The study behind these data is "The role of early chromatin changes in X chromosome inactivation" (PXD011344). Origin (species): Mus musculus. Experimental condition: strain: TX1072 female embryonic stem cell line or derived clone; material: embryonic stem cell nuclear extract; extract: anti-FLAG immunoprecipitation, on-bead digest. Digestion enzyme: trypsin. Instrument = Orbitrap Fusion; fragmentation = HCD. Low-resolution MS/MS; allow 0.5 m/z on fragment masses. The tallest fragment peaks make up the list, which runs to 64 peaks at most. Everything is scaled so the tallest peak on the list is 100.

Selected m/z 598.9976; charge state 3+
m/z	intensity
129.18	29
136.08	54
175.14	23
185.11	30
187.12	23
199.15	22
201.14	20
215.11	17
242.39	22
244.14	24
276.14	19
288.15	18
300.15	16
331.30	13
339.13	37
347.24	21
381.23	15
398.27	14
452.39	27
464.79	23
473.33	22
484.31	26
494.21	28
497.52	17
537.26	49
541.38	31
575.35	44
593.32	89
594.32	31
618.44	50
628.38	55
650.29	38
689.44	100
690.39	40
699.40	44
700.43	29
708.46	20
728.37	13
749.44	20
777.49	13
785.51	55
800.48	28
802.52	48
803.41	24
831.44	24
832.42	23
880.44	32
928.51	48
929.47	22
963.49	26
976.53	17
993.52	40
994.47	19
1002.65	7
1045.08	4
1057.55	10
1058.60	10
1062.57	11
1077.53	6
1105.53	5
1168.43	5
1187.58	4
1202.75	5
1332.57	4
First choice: NHEIVPCSLIASIASLK
Probability correct: 99%
Modified residues: none; Chemical formula: C79H135N21O24S; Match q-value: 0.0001; Source protein: Serine/threonine-protein kinase RIO2 (Riok2, Q9CQS5); Residues: 29-45; Precursor neutral mass: 1793.971 Da; Order not fixed by the main ion series: N1-E3, S12-A14, S15-K17
Ions assigned: 689.44 [y7], 618.44 [y6], 802.52 [y8], 575.35 [b5-H2O], 993.52 [b9], 880.44 [b8], 129.18 [y1-H2O], 494.21 [b4], 803.41 [y8 isotope], 347.24 [y3], 994.47 [b9 isotope], 497.52 [b9++], 976.53 [b9-NH3], 381.23 [b3], 1002.65 [y10], 1105.53 [y11], 1202.75 [y12]